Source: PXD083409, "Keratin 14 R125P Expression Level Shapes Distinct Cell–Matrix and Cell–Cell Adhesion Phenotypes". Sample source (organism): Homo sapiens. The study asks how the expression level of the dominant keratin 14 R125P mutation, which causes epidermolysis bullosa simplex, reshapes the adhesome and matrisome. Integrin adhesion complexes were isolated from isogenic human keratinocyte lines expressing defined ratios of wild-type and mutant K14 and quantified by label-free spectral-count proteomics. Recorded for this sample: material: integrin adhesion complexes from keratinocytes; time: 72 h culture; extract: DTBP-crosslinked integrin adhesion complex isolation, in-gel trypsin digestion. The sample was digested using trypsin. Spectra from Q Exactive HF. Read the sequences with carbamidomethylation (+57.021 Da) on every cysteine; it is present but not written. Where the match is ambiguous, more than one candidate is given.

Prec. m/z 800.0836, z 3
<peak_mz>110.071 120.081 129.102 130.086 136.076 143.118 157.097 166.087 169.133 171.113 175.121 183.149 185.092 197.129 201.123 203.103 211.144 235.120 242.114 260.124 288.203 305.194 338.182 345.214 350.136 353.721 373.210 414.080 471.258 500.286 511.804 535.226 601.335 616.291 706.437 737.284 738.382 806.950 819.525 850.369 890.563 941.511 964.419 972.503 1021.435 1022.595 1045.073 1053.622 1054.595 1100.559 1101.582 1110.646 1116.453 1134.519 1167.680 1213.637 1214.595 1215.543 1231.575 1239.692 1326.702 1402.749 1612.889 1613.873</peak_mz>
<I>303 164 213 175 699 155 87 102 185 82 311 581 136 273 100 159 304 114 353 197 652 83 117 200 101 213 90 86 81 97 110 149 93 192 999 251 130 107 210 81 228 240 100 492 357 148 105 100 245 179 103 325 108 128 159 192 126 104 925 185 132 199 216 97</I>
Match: KIESINQQLLPLGNISDNMDR
Conf.: firm, 99%
Competing matches: none in contention
Matched intensity: 23%
Bonds covered: 10 of 20
Taxon: Homo sapiens
Assigned peaks: 175.121 (y1 +R), 535.226 (y4 +NMD), 737.284 (y6 +SD), 850.369 (y7 +I), 964.419 (y8 +N), 1021.435 (y9 +G), 1134.519 (y10 +L), 1231.575 (y11 +P), 616.291 (y11 2+), 941.511 (b8), 471.258 (b8 2+), 1054.595 (b9 +L), 1167.680 (b10 +L)